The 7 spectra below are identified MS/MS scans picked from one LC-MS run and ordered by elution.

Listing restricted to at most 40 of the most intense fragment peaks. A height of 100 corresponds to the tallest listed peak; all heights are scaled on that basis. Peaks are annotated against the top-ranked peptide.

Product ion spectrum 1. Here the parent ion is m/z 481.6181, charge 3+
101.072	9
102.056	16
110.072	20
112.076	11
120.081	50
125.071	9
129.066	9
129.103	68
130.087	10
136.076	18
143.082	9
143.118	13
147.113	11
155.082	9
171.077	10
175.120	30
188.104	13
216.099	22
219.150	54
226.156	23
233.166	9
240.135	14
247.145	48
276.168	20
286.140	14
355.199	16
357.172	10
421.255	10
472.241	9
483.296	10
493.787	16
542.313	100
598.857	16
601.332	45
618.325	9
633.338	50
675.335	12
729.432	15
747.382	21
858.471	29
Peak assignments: y1 +R at 175.120, y2 +T at 276.168, y5 +PVE at 601.332, y6 +K at 729.432, y7 +E at 858.471, y8++ +K at 493.787, y9++ +P at 542.313, y10++ +I at 598.857, b2 +VF at 247.145, a2 at 219.150, PK internal at 226.156, PKE internal at 355.199, PKEK internal at 483.296, imm E at 102.056, imm F at 120.081
Candidates, best first:
* VFIPKEKPVETR (prob. 99%)
Calculated mass: 1441.8293 Da; Share of listed intensity explained: 55%; Bonds covered: 8 of 11; Organism: Mus musculus

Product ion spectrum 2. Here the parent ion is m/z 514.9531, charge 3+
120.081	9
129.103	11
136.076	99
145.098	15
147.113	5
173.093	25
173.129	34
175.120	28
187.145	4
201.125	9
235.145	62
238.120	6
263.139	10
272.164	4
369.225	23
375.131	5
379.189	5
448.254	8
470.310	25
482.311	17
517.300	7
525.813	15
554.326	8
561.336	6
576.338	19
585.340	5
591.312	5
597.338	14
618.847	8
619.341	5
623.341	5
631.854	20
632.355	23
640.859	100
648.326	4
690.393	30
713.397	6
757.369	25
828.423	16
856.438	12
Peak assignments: y1 +R at 175.120, y4 +SSV at 448.254, y5 +I at 561.336, y9++ at 525.813, y10++ +T at 576.338, y11++ +E at 640.859, y12++ +V at 690.393, b2 +YV at 263.139, y5-H2O++ at 272.164, y9-NH3++ at 517.300, y11-H2O++ at 631.854, b7-NH3 at 828.423, a2 at 235.145, IS-CO internal at 173.129, IS internal at 201.125, imm Y at 136.076, y11-H2O++ M+1 at 632.355
Candidates, best first:
* YVETPRVHISSVR (prob. 99%)
Calculated mass: 1541.8314 Da; Share of listed intensity explained: 66%; Bonds covered: 7 of 12

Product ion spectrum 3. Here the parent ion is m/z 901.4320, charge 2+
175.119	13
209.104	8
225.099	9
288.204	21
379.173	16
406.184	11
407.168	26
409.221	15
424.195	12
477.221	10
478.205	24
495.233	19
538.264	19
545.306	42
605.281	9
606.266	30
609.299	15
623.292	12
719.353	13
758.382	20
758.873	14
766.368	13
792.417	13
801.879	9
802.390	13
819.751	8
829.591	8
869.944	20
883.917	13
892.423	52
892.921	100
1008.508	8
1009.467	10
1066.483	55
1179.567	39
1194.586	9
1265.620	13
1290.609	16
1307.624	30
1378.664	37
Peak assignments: y1 +R at 175.119, y2 +I at 288.204, y4 +QE at 545.306, y8 at 1009.467, y9 +G at 1066.483, y10 +L at 1179.567, y11 +Q at 1307.624, y12 +A at 1378.664, y14++ +SH at 801.879, b4 at 424.195, b5 +A at 495.233, b6 +Q at 623.292, y11-NH3 at 1290.609, b4-H2O at 406.184, b4-NH3 at 407.168, b5-H2O at 477.221, b5-NH3 at 478.205, b6-H2O at 605.281, b6-NH3 at 606.266, b7-NH3 at 719.353, precursor-H2O++ at 892.423, precursor-NH3++ at 892.921, HA internal at 209.104, SH internal at 225.099
Candidates, best first:
* QASHAQLGDAYDQEIR (prob. 99%)
Calculated mass: 1800.8391 Da; Share of listed intensity explained: 74%; Bonds covered: 9 of 15

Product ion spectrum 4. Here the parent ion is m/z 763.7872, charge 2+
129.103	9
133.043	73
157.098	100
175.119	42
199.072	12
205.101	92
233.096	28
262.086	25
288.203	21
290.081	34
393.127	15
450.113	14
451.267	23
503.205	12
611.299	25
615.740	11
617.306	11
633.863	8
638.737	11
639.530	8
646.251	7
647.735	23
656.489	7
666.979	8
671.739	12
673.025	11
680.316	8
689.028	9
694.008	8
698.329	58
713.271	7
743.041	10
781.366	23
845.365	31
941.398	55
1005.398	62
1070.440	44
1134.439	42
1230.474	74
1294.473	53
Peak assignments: y1 +R at 175.119, y2 +L at 288.203, y3 +Y at 451.267, y4 +C[Carbamidomethyl] at 611.299, y5 +S at 698.329, y6 +M[Oxidation] at 845.365, y7 +C[Carbamidomethyl] at 1005.398, y7++ at 503.205, y8 +E at 1134.439, y9 +C[Carbamidomethyl] at 1294.473, y9++ at 647.735, b2 +TM at 233.096, b3 +C[Carbamidomethyl] at 393.127, y5-H2O at 680.316, y6-CH4SO at 781.366, y7-CH4SO at 941.398, y8-CH4SO at 1070.440, y9-CH4SO at 1230.474, y9-CH4SO++ at 615.740, y9-H2O++ at 638.737, a2 at 205.101, C[Carbamidomethyl]E-CO internal at 262.086, C[Carbamidomethyl]E internal at 290.081, C[Carbamidomethyl]EC[Carbamidomethyl] internal at 450.113, imm C(cam) at 133.043
Candidates, best first:
* TMC[Carbamidomethyl]EC[Carbamidomethyl]M[Oxidation]SC[Carbamidomethyl]YLR (prob. 99%)
Calculated mass: 1525.5492 Da; Share of listed intensity explained: 80%; Bonds covered: 9 of 10

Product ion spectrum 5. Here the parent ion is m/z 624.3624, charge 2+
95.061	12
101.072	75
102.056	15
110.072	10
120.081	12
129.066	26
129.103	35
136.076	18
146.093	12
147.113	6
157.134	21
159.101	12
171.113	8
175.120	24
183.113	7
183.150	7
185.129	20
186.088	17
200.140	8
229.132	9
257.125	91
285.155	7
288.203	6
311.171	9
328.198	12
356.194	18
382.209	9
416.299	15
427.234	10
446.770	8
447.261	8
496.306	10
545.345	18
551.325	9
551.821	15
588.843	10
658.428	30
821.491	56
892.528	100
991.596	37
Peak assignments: y1 +R at 175.120, y2 +L at 288.203, y3 +K at 416.299, y4 +E at 545.345, y5 +L at 658.428, y6 +Y at 821.491, y7 +A at 892.528, y7++ at 446.770, y8 +V at 991.596, y8++ at 496.306, y10++ +GQ at 588.843, b2 +AG at 129.066, b3 +Q at 257.125, b4 +V at 356.194, b5 +A at 427.234, y9-H2O++ at 551.325, y9-NH3++ at 551.821, a2 at 101.072, a3 at 229.132, a4 at 328.198, VA internal at 171.113, GQ internal at 186.088, GQV internal at 285.155, VAYL internal at 447.261, imm E at 102.056, imm Y at 136.076
Candidates, best first:
* AGQVAYLEKLR (prob. 99%)
Calculated mass: 1246.7034 Da; Share of listed intensity explained: 79%; Bonds covered: 10 of 10

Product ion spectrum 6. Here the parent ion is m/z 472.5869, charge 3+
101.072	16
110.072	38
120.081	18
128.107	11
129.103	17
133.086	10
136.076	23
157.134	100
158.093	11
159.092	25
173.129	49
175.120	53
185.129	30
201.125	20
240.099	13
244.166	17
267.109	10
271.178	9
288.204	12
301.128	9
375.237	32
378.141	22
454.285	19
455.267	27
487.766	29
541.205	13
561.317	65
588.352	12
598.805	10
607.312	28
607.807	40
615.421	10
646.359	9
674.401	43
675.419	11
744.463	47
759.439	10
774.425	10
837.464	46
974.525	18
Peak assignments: y1 +R at 175.120, y2 +L at 288.204, y3 +S at 375.237, y4 +W at 561.317, y5 +I at 674.401, y6 +Y at 837.464, y7 +H at 974.525, y7++ at 487.766, b2 +AL at 185.129, y1-NH3 at 158.093, y2-NH3 at 271.178, y9-H2O++ at 607.312, y9-NH3++ at 607.807, a2 at 157.134, SL-CO internal at 173.129, SL internal at 201.125, EH internal at 267.109, HY internal at 301.128, imm Q at 101.072, imm H at 110.072, imm Y at 136.076, imm W at 159.092
Candidates, best first:
* ALQEHYIWSLR (prob. 99%)
Calculated mass: 1414.7357 Da; Share of listed intensity explained: 71%; Bonds covered: 8 of 10; Organism: Mus musculus

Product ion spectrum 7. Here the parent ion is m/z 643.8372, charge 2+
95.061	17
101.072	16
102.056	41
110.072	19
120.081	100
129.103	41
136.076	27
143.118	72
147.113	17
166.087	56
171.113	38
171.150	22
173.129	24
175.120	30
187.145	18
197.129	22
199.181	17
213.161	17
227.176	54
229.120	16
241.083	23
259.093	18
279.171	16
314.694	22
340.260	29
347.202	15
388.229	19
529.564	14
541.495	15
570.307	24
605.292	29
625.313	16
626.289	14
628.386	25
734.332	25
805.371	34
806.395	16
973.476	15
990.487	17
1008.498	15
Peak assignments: y1 +F at 166.087, y2 +I at 279.171, b2 +GI at 171.113, b9 at 1008.498, b9-H2O at 990.487, a2 at 143.118, imm E at 102.056, imm F at 120.081, imm Y at 136.076
Candidates, best first:
* GINTKYETTIF (prob. 90%)
Calculated mass: 1285.6554 Da; Share of listed intensity explained: 36%; Bonds covered: 3 of 10

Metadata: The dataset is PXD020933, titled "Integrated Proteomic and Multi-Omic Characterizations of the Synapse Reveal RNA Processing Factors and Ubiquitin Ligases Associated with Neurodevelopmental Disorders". Organisms in this study: Homo sapiens and Mus musculus. The study maps the composition of the excitatory synapse by proteomics of postsynaptic density (PSD) preparations from human iPSC-derived induced neurons and third-trimester fetal human cortex. It also maps the interactors of the neurodevelopmental disorder proteins CUL3 and DDX3X by immunoprecipitation from adult mouse cortex, with IgG as control. Sample conditions: material: cortex; genotype: wild type; treatment: immunoprecipitation with anti-CUL3; time: adult; extract: immunoprecipitate. The sample was digested using trypsin. Fragment spectra were generated by HCD and measured on Q Exactive.